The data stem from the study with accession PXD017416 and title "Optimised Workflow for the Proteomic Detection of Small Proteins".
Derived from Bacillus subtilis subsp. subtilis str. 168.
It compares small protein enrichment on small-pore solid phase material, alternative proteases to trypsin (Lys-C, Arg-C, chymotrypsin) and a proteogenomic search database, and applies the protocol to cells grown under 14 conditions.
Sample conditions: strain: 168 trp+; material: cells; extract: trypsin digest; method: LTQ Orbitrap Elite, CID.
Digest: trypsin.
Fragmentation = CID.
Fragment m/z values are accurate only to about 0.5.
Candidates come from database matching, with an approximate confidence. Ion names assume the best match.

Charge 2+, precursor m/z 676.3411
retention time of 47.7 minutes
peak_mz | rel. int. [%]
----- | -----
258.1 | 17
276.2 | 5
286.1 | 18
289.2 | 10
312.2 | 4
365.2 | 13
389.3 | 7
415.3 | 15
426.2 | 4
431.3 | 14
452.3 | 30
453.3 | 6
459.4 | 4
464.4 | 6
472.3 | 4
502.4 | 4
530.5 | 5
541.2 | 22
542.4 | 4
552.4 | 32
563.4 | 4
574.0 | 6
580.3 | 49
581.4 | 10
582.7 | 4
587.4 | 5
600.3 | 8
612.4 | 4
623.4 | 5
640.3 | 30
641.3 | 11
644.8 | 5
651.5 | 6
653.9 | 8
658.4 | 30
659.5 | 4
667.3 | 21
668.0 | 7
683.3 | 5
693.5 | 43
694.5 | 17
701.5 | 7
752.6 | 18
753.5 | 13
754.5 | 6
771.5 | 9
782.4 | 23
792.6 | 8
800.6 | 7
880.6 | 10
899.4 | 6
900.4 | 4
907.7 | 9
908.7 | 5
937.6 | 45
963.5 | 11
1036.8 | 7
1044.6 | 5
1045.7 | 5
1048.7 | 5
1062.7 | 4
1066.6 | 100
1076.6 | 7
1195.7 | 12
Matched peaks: 276.2 = y(2), 389.3 = y(3), 552.4 = y(4), 651.5 = y(5), 752.6 = y(6), 880.6 = y(7), 937.6 = y(8), 1066.6 = y(9), 1195.7 = y(10), 286.1 = b(2), 415.3 = b(3), 472.3 = b(4), 600.3 = b(5), 701.5 = b(6), 800.6 = b(7), 963.5 = b(8), 1076.6 = b(9), 683.3 = b(6)-18, 782.4 = b(7)-18, 258.1 = a(2) or y(2)-18, 667.3 = precursor-18^2
Matches:
1) (+57.02)-VEEGQTVYIEK, 85%
Elemental formula: C59H94N14O22
Error: +0.7 ppm
Intensity explained: 46%
Bond coverage: 9 of 10
Source protein: Large ribosomal subunit protein bL21 (rplU, P26908)
Precursor neutral mass: 1350.668 Da
Order not shown by the fragments: E10-K11